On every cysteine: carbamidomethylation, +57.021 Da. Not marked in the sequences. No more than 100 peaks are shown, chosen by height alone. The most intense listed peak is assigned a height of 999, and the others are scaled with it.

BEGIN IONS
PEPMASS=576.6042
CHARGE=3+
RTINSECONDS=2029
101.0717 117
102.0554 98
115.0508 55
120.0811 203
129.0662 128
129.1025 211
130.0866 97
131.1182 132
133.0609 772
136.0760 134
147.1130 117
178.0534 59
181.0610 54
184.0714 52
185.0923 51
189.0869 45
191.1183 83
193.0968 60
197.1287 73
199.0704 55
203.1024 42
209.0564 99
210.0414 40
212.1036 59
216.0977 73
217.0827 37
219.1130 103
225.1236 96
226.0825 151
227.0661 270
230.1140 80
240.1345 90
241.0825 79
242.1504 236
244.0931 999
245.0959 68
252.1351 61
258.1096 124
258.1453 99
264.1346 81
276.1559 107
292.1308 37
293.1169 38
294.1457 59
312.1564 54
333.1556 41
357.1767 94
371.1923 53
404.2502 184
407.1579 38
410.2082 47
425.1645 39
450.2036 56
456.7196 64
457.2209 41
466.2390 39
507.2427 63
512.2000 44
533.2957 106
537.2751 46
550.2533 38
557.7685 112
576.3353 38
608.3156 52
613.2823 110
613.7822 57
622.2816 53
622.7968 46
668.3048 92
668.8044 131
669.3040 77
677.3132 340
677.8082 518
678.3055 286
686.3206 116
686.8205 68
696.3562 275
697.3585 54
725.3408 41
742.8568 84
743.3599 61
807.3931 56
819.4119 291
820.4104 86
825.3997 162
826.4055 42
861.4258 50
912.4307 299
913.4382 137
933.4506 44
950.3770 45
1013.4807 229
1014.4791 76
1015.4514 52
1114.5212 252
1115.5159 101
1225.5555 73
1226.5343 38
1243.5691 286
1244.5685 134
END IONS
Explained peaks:
* 101.0717 = imm. Q
* 102.0554 = imm. E
* 129.1025 = y1-H2O
* 130.0866 = y1-NH3
* 136.0760 = imm. Y
* 147.1130 = y1
* 185.0923 = TT-H2O internal
* 189.0869 = TS internal
* 199.0704 = SE-H2O internal
* 203.1024 = TT internal
* 216.0977 = a2
* 217.0827 = SE internal
* 226.0825 = b2-H2O
* 227.0661 = b2-NH3
* 230.1140 = QE-CO internal
* 242.1504 = QI internal
* 244.0931 = b2
* 245.0959 = b2 isotope
* 258.1096 = QE internal
* 258.1453 = y2-H2O
* 276.1559 = y2
* 357.1767 = b3
* 371.1923 = IQE internal
* 404.2502 = y3
* 456.7196 = y7^2+
* 457.2209 = y7^2+ isotope
* 507.2427 = y8^2+
* 533.2957 = y4
* 550.2533 = EYEK internal
* 557.7685 = y9^2+
* 613.2823 = y10-H2O^2+
* 613.7822 = y10-H2O^2+ isotope
* 677.3132 = y11-H2O^2+
* 677.8082 = y11-NH3^2+
* 678.3055 = y11-NH3^2+ isotope
* 686.3206 = y11^2+
* 686.8205 = y11^2+ isotope
* 696.3562 = y5
* 697.3585 = y5 isotope
* 742.8568 = y12^2+
* 743.3599 = y12^2+ isotope
* 807.3931 = y6-H2O
* 825.3997 = y6
* 826.4055 = y6 isotope
* 912.4307 = y7
* 913.4382 = y7 isotope
* 1013.4807 = y8
* 1014.4791 = y8 isotope
* 1114.5212 = y9
* 1115.5159 = y9 isotope
* 1225.5555 = y10-H2O
* 1226.5343 = y10-NH3
* 1243.5691 = y10
* 1244.5685 = y10 isotope
Assignment: DQIQETTSEYEKEK [firm, 99%]
PTMs: none
Chemical formula: C72H114N18O31
Explained intensity: 66%
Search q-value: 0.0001
Observed mass: 1726.791 Da
Stretches of unproven order: D1-Q2

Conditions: Peptides were generated by digestion with trypsin. Recorded with HCD fragmentation (instrument: Q Exactive).